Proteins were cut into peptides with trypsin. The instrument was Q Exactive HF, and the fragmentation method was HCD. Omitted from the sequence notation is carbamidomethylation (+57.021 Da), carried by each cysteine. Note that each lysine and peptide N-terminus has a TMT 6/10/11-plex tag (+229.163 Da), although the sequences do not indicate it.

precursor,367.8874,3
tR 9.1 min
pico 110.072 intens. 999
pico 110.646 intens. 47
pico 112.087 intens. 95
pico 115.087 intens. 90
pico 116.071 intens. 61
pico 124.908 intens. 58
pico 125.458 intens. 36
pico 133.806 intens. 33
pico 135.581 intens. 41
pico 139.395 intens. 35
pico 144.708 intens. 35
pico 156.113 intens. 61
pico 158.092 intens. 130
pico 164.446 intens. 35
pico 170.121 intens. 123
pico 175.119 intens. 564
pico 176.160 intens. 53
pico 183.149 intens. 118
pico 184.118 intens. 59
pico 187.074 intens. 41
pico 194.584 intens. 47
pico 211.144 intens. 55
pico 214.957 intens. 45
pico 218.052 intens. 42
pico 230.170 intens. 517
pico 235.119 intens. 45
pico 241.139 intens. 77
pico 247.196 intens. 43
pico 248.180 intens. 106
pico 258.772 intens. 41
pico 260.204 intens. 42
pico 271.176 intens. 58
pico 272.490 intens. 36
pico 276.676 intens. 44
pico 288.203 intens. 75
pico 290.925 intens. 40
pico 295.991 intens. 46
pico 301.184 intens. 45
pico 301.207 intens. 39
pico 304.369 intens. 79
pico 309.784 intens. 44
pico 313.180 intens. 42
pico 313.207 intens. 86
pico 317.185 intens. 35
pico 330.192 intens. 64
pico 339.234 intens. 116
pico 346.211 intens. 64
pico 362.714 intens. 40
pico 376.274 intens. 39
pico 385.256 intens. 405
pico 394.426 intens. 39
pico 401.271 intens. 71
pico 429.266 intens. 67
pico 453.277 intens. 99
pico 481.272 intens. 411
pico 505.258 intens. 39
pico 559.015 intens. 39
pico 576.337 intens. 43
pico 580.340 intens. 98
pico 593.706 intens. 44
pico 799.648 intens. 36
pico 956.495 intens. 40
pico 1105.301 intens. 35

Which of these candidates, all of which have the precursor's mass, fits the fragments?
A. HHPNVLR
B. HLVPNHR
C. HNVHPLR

Choice C, HNVHPLR. The b and y ions that match come to 3 for A, 2 for B and 7 for C.

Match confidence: probable, 95%
Ion assignments:
immonium H: 110.072
immonium R-NH3: 112.087
y1-NH3: 158.092
y1: 175.119
internal PL-CO: 183.149
b1^2+: 184.118
internal PL: 211.144
whole tag: 230.170
internal HP: 235.119
b2^2+: 241.139
y2-NH3: 271.176
y2: 288.203
a1: 339.234
y3: 385.256
a2: 453.277
b2: 481.272
b3: 580.340